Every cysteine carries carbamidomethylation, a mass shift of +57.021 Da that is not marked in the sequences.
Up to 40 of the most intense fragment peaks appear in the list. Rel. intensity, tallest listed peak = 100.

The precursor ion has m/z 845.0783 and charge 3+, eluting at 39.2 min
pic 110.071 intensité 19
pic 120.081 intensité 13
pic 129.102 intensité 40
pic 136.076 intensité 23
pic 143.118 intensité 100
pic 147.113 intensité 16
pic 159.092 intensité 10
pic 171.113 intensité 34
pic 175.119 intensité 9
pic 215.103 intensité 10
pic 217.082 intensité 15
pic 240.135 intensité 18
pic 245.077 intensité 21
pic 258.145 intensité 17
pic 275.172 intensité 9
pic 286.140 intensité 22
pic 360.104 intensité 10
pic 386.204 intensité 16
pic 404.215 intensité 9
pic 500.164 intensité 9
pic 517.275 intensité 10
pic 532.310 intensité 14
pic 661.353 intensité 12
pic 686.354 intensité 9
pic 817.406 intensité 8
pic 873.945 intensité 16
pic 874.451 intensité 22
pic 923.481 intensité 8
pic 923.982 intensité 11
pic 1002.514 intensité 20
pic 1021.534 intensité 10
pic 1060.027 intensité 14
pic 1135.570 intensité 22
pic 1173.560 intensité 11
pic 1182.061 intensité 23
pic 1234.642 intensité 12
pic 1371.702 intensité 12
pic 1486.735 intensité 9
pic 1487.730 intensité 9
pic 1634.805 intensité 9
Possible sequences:
1. AVDEDGTVLFDHVNFNVEKEQK [near certain, 99%]
PTMs: none; Calculated monoisotopic mass: 2532.2132 Da; Precursor mass error: -0.1 ppm; Cleavages seen: 17 of 21; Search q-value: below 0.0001; Observed mass: 2532.213 Da; Order taken from the database: A1-V2, G6-T7, F15-V17
Labelled peaks: {"a2": 143.118, "y1-H2O": 129.102, "b2": 171.113, "y20²⁺": 1182.061, "y9": 1135.570, "y14²⁺ isotope": 874.451, "b3": 286.140, "internal DE": 245.077, "y17²⁺": 1002.514, "H immonium": 110.071, "a3": 258.145, "y14²⁺": 873.945, "y1": 147.113, "y3-H2O": 386.204, "internal DE-CO": 217.082, "y4": 532.310, "y18²⁺": 1060.027, "F immonium": 120.081, "y11": 1371.702, "y10": 1234.642, "y5": 661.353, "y20-NH3²⁺": 1173.560, "y15²⁺ isotope": 923.982, "internal DED": 360.104, "internal VD": 215.103, "y8": 1021.534, "y11²⁺": 686.354, "y2": 275.172, "y12 isotope": 1487.730, "y12": 1486.735, "y3": 404.215, "y15²⁺": 923.481, "y13²⁺": 817.406}

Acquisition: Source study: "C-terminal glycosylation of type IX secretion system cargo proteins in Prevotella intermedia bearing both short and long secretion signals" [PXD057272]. organism=Prevotella intermedia ATCC 25611 = DSM 20706. Recorded for this sample: strain: ATCC 25611; medium: brain-heart infusion and tryptic soy broth with hemin, vitamin K and cysteine; time: 24 h growth. Protease for the digest: trypsin. Instrument = Orbitrap Fusion Lumos.